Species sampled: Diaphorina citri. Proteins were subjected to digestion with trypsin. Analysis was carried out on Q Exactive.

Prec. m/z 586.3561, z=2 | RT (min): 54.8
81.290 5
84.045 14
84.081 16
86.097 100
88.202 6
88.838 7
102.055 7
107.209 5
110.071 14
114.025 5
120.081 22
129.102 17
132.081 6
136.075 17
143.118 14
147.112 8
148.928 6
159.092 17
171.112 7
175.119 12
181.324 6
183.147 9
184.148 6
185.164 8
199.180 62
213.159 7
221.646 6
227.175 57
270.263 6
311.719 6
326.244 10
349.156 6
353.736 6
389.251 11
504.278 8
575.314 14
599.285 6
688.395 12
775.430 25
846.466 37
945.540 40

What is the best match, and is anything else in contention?
ILVASIADLTR
Match confidence: 0.99
Not ruled out: n/a

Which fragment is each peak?
- 175.119: y1 +R
- 389.251: y3 +LT
- 504.278: y4 +D
- 575.314: y5 +A
- 688.395: y6 +I
- 775.430: y7 +S
- 846.466: y8 +A
- 945.540: y9 +V
- 227.175: b2 +IL
- 326.244: b3 +V
- 199.180: a2
- 143.118: VA-CO internal
- 171.112: VA internal
- 185.164: LV-CO internal
- 213.159: LV internal
- 86.097: imm. L/I

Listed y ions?
y1, y3, y4, y5, y6, y7, y8 and y9.

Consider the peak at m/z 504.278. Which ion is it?
For m/z 504.278, the assignment is y4: the last 4 residues (DLTR), charge 1+.

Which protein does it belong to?
Protein yellow-like (LOC103513958, A0A1S3D9F2), residues 269 to 279.